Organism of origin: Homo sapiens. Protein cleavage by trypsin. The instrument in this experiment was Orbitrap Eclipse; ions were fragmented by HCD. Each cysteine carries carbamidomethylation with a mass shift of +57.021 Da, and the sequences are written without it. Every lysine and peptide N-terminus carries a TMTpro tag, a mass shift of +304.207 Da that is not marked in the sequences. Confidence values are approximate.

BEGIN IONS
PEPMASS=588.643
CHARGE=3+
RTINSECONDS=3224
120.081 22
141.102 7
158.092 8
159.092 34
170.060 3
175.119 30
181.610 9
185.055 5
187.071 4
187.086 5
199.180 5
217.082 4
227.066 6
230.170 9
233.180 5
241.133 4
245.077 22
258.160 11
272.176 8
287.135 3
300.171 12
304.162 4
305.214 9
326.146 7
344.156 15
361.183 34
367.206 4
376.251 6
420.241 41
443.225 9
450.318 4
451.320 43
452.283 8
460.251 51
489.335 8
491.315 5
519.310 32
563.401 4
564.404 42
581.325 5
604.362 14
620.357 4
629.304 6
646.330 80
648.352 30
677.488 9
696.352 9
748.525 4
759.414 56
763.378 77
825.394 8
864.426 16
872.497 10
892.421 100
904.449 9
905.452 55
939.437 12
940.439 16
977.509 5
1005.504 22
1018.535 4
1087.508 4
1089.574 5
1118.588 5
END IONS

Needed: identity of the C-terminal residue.
It is arginine (R).

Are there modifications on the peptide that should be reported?
No reportable modification.

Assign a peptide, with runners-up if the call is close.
{"DVEDEILWVGER": "99%"}

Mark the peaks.
175.119,y1
304.162,y2
361.183,y3
460.251,y4
646.330,y5
759.414,y6
872.497,y7
420.241,b1
519.310,b2
648.352,b3
763.378,b4
892.421,b5
1005.504,b6
1118.588,b7
158.092,y1-17
287.135,y2-17
344.156,y3-17
443.225,y4-17
629.304,y5-17
491.315,a2
620.357,a3
864.426,a5
977.509,a6
187.071,GE internal
217.082,ED-28 internal
227.066,ED-18 internal
245.077,ED internal
272.176,LW-28 internal
300.171,LW internal
159.092,imm W
305.214,intact tag
Probable co-eluting peptide: ALDEGDIALLK (3+), giving y1 451.320, b2 489.335, y2 564.404, b3 604.362, y3 677.488, y4 748.525, b6 905.452, b7 1018.535, b8 1089.574